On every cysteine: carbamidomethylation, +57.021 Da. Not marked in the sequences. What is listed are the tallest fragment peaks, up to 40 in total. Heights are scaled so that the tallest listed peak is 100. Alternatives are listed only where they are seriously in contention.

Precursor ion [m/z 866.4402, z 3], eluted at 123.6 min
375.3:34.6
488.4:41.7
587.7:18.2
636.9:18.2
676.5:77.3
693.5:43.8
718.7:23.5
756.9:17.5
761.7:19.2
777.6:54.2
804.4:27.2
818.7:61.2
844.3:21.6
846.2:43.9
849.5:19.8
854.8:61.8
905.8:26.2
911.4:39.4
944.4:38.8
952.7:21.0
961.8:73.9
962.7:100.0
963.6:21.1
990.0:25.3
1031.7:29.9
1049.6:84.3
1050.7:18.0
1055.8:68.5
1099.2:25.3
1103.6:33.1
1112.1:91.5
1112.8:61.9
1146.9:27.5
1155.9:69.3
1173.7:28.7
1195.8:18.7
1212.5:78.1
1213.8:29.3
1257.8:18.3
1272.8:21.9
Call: KCQSLQAIDEVLYSGQTGMLSLR
Confidence: 99%
Modified residues: only the fixed ones; Calculated monoisotopic mass: 2596.2989 Da; Precursor error: -0.1 ppm; Bond coverage: 12 of 22; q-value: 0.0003; Species: Staphylococcus aureus; Residues the ladder does not order: K1-E10, L22-R23
Matched peaks: y3 = 375.3, y4 = 488.4, b10++ = 587.7, b11++ = 636.9, y6 = 676.5, b12++ = 693.5, y7 or y14++ = 777.6, b14++ = 818.7, y8 = 905.8, b16++ = 911.4, b17-H2O++ = 952.7, b17++ = 961.8, y9 = 962.7, y9 iso1 = 963.6, b18++ = 990.0, y10-H2O = 1031.7, y10 = 1049.6, y10 iso1 = 1050.7, b19++ = 1055.8, b20++ = 1112.1, b21-H2O++ or y21-NH3++ = 1146.9, b21++ = 1155.9, b10 = 1173.7, b22++ or y11 = 1212.5, b11 = 1272.8

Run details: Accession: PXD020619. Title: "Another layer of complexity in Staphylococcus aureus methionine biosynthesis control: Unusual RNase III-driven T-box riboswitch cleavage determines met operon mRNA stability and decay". Sample organism: Staphylococcus aureus subsp. aureus str. Newman. The peptides result from digestion with trypsin. The fragments were produced by CID. Low-resolution MS/MS; allow 0.5 m/z on fragment masses.